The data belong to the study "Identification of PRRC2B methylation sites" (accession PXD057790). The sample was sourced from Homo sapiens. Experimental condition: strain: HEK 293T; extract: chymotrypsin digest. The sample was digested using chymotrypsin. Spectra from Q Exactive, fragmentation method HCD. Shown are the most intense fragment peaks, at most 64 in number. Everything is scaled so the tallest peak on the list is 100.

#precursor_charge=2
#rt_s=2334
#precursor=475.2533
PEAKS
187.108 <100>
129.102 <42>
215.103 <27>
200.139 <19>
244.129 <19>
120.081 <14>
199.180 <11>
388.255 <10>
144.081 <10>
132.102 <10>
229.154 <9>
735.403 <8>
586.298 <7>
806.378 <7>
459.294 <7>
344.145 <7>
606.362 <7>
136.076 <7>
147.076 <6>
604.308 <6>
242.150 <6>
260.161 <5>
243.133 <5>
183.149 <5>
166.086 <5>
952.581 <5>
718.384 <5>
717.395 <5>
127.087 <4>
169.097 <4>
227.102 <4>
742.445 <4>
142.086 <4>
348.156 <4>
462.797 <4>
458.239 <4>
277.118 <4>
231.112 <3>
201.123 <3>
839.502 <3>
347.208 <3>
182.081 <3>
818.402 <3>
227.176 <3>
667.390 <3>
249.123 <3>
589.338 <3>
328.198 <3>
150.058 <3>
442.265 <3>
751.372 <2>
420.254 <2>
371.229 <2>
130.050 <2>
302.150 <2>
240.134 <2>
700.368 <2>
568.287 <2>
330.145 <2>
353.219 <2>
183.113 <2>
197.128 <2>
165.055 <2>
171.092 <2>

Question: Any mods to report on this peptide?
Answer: None to report.

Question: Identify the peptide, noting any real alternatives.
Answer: DVEFAKQL [very high]

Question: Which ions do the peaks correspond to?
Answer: y1 (132.102), y2 (260.161), y3 (388.255), y4 (459.294), y5 (606.362), y6 (735.403), b2 (215.103), b3 (344.145), b7 (818.402), y2-H2O (242.150), y2-NH3 (243.133), y3-NH3 (371.229), y4-NH3 (442.265), y5-NH3 (589.338), y6-H2O (717.395), y6-NH3 (718.384), a2 (187.108), int(AK) (200.139), int(EF-CO) (249.123), int(EF) (277.118), int(AKQ) (328.198), int(EFA-H2O) (330.145), int(FAK) (347.208), int(EFA) (348.156), immonium F (120.081)

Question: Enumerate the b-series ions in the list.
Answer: b2, b3 and b7.